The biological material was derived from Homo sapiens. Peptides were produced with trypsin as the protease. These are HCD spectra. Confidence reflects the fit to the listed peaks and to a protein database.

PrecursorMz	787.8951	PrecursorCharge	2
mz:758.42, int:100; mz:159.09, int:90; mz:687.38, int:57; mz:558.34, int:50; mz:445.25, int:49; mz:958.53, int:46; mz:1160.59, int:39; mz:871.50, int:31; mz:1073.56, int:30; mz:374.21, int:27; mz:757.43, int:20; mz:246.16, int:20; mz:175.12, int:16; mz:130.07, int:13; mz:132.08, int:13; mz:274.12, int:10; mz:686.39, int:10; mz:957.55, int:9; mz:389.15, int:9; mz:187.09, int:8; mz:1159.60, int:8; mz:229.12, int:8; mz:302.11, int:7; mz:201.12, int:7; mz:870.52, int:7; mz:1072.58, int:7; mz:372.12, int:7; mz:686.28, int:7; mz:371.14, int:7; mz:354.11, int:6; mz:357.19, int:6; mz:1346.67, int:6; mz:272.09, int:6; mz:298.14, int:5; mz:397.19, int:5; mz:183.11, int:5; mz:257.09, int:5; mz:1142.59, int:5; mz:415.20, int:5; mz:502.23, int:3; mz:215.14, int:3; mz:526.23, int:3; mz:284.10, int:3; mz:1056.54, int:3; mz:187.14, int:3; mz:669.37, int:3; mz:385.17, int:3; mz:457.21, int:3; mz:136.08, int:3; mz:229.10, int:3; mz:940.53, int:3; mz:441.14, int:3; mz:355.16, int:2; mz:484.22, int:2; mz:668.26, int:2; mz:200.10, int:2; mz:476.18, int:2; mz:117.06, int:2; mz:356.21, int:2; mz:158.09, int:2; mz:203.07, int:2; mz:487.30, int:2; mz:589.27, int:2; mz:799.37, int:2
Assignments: y1 = 175.12, y2 = 246.16, y3 = 374.21, y4 = 445.25, y5 = 558.34, y6 = 687.38, y7 = 758.42, y8 = 871.50, y9 = 958.53, y10 = 1073.56, y11 = 1160.59, y12 = 1346.67, b2 = 229.12, b3 = 415.20, b4 = 502.23, y1-NH3 = 158.09, y3-H2O = 356.21, y3-NH3 = 357.19, y9-H2O = 940.53, y10-NH3 = 1056.54, y11-H2O = 1142.59, b3-H2O = 397.19, b4-H2O = 484.22, b6-H2O = 686.28, b7-H2O = 799.37, a2 = 201.12, int AQ = 200.10, int SD = 203.07, int WS = 274.12, int DW = 302.11, int DWS-H2O = 371.14, int DWS = 389.15, int WSDS = 476.18, Imm-W = 159.09
Peptide call: LDWSDSLAQ(+0.98)LAQAR
Confidence: secure
Also possible: -
Mods: deamidation on Q9 | Formula: C68H107N19O24 | Calculated mass: 1573.7736 Da | Intensity explained: 80% | Bonds covered: 12 of 13 | Precursor neutral mass: 1573.776 Da